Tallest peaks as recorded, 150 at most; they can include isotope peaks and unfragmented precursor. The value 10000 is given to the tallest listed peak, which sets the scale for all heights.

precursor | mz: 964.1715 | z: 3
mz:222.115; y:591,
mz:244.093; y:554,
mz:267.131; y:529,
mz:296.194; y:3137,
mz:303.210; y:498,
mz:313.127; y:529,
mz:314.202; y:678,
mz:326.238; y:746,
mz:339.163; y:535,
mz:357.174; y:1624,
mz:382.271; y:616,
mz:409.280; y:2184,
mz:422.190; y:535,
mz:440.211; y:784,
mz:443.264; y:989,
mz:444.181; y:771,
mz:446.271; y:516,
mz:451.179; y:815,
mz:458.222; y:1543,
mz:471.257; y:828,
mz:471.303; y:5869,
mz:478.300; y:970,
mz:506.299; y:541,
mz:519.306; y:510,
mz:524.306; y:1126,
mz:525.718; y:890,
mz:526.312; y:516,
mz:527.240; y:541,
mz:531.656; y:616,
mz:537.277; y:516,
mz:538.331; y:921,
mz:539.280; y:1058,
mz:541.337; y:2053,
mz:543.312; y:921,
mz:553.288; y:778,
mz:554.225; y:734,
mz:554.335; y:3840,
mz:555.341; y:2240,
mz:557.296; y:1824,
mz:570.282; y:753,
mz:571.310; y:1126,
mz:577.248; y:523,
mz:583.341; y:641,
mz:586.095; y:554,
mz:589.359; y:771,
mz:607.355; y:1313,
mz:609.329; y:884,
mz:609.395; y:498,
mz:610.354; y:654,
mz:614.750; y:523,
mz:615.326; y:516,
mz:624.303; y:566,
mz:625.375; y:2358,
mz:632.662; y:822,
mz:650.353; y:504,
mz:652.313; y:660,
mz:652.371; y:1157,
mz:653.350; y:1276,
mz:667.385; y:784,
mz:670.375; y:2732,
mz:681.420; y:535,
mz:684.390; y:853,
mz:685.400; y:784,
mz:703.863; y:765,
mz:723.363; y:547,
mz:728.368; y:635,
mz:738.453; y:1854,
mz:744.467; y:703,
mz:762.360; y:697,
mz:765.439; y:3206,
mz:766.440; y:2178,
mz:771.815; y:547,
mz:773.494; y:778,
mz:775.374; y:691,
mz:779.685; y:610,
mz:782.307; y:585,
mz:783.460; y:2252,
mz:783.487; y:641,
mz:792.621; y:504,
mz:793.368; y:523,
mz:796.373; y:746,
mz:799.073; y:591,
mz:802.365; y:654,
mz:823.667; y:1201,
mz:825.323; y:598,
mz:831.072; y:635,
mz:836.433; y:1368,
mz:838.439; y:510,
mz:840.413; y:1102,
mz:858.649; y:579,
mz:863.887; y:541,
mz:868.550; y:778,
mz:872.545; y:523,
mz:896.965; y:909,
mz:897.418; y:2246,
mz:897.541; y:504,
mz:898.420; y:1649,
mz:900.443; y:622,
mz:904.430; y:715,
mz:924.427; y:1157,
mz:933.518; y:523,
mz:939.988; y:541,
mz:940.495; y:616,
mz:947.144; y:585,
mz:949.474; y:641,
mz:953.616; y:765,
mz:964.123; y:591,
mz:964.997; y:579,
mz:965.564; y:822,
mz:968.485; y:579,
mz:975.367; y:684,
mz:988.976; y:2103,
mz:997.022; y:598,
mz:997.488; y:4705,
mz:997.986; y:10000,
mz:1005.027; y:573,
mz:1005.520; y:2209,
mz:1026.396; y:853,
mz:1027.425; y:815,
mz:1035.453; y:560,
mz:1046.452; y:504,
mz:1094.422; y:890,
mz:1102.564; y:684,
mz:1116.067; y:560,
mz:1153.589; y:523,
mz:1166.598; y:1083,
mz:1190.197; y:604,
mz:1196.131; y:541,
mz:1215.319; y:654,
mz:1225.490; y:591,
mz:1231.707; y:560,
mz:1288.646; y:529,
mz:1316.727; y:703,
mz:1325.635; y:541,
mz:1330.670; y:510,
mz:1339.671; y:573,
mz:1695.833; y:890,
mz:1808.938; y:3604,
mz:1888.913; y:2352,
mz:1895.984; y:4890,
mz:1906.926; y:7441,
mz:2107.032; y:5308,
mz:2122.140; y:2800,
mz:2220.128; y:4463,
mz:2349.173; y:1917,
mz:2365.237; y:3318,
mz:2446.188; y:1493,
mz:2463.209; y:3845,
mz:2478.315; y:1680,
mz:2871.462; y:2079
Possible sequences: {"VLTINELISPNLDTESNSLLAT(ph)PARK isolated at M+1": "90%"}
PTMs: phosphorylation on T22; Matched intensity: 59%; Bonds covered: 13 of 25; Protein: Protein SRL3 (SRL3, P36167); Position in protein: 19-44; Species: Saccharomyces cerevisiae; Observed mass: 2889.493 Da (M+1 peak); Order not shown by the fragments: V1-T3, P10-N11, L12-L19, P23-A24, R25-K26
Explained peaks:
internal-NE 244.093
b3-H2O 296.194
y2 303.210
b3 314.202
internal-INE-H2O 339.163
internal-INE 357.174
b4-H2O 409.280
internal-PNLD 440.211
internal-TINE 458.222
y4 471.303
b5-NH3 524.306
b5 541.337
y5-H3PO4 554.335
y5-H3PO4 13C 555.341
y6-H3PO4 625.375
y5 652.313
b6-H2O 652.371
b6-NH3 653.350
b6 670.375
y6 723.363
y7-H3PO4 738.453
b7-H2O 765.439
b7-H2O 13C 766.440
b7 783.460
y7 836.433
y18-NH3++ 988.976
y18++ 997.488
y18++ 13C 997.986
y19-H3PO4++ 1005.027
y19-H3PO4++ 13C 1005.520
y23++ 1288.646
y24-NH3++ 1330.670
y15 1695.833
y17-H3PO4 1808.938
y17-H2O 1888.913
y18-H3PO4 1895.984
y17 1906.926
y19 2107.032
y20-H3PO4 2122.140
y20 2220.128
y21 2349.173
y22-H3PO4 2365.237
y22-NH3 2446.188
y22 2463.209
y23-H3PO4 2478.315

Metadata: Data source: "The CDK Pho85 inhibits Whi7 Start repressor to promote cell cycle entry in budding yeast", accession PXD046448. The sample analysed here came from Saccharomyces cerevisiae. The sample: genotype: pho85 deletion; method: TiO2 phospho enrichment, timsTOF Flex ddaPASEF. The digesting enzyme was trypsin.